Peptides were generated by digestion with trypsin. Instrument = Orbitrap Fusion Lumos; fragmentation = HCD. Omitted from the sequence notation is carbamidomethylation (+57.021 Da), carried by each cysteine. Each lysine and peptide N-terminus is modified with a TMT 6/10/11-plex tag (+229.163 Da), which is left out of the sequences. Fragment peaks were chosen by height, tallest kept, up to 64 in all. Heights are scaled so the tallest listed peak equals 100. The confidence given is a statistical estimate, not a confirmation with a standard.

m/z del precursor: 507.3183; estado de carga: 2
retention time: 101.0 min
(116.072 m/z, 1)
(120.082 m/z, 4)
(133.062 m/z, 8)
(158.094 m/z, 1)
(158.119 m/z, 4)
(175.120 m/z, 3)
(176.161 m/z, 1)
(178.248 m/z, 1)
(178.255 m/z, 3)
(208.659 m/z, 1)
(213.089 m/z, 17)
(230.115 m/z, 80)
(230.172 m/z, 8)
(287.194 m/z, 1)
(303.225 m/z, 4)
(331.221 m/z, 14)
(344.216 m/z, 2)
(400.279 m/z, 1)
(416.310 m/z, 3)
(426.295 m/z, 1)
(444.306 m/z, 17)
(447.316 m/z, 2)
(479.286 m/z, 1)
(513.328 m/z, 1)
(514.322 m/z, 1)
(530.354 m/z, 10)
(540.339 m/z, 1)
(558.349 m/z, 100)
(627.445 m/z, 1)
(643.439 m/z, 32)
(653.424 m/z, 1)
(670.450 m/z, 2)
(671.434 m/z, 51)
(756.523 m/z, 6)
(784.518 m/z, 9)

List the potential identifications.
  TLNLLPN, probability 99%

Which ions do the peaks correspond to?
133.062: y1+, 213.089: y2-NH3+, 230.115: y2+, 230.172: cleaved tag, 303.225: a1+, 331.221: b1+, 416.310: a2+, 426.295: b2-H2O+, 444.306: b2+, 530.354: a3+, 540.339: b3-H2O+, 558.349: b3+, 643.439: a4+, 653.424: b4-H2O+, 671.434: b4+, 756.523: a5+, 784.518: b5+

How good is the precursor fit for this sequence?
That is an error of +9.9 ppm, since the calculated m/z is 507.3133.

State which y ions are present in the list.
y1 and y2.